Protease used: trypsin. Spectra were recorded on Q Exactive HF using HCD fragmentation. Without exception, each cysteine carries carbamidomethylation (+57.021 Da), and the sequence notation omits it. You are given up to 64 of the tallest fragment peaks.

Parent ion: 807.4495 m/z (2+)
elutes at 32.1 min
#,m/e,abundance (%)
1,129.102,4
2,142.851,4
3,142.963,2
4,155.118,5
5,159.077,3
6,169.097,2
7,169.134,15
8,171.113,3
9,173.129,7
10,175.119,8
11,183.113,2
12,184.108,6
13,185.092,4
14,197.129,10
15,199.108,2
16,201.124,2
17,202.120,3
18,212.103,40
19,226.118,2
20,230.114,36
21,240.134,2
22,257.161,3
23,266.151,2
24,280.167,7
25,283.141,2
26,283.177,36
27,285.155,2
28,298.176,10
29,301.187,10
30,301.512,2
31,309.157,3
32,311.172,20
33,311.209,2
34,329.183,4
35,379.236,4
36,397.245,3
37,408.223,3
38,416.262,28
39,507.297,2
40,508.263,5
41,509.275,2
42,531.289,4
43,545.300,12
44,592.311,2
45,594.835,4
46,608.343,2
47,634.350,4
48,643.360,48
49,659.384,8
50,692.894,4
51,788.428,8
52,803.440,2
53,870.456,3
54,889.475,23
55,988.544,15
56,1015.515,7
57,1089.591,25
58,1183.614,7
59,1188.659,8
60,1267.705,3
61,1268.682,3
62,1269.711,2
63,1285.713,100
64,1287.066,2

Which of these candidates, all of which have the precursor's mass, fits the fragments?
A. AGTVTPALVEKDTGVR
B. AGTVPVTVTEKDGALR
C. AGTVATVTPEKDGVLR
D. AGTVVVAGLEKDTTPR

Best fit: B

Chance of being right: 99%
Fragment matches:
y12: 1285.713
y12++: 643.360
b3-H2O: 212.103
b3: 230.114
y4: 416.262
y10: 1089.591
y8: 889.475
b4-H2O: 311.172
y9: 988.544
int(VP-CO): 169.134
y10++: 545.300
int(TVP): 298.176
int(VP): 197.129
a4: 301.187
y6: 659.384
y11: 1188.659
y1: 175.119
y7: 788.428
int(TVP-H2O): 280.167
int(TV-CO): 173.129
y5: 531.289
y13++: 692.894
b4: 329.183
y11++: 594.835
y12-H2O++: 634.350
a3: 202.120
y12-NH3: 1268.682
y12-H2O: 1267.705
int(TVPV): 397.245
int(GT): 159.077
b5-H2O: 408.223
int(TV): 201.124
int(TV-H2O): 183.113
b7-H2O: 608.343
b6-H2O: 507.297